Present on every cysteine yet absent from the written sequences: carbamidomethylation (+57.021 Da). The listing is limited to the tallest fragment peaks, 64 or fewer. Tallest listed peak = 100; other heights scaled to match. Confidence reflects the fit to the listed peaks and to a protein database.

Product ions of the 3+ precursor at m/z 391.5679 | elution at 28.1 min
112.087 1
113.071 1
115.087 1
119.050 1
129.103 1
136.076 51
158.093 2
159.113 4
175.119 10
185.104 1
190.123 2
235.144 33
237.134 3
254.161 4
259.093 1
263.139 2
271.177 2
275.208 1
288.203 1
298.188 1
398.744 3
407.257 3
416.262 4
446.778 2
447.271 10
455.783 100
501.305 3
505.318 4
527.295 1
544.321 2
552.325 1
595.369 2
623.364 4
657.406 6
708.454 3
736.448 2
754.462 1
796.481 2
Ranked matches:
1. YVPRLQGALR | 99%
Modifications: none; Calculated monoisotopic mass: 1171.6826 Da; Intensity explained: 89%; Neutral mass: 1171.682 Da; Stretches of unproven order: G7-A8
Peak identities: imm(R-NH3) = 112.087; imm(Y) = 136.076; y1-NH3 = 158.093; y1 = 175.119; a2 = 235.144; int. PR = 254.161; b2 = 263.139; y2-NH3 = 271.177; y2 = 288.203; y7-NH3^2 = 398.744; y7^2 = 407.257; y4 = 416.262; y8-NH3^2 = 447.271; y8^2 = 455.783; y9^2 = 505.318; y5-NH3 = 527.295; y5 = 544.321; int. PRLQG = 552.325; int. PRLQGA = 623.364; y6 = 657.406; y7-NH3 = 796.481

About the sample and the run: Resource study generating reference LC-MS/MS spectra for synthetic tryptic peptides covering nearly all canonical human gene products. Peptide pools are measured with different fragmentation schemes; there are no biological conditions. Experimental condition: run type: standard. For these spectra the fragmentation method was HCD. Origin: chemical peptide synthesis.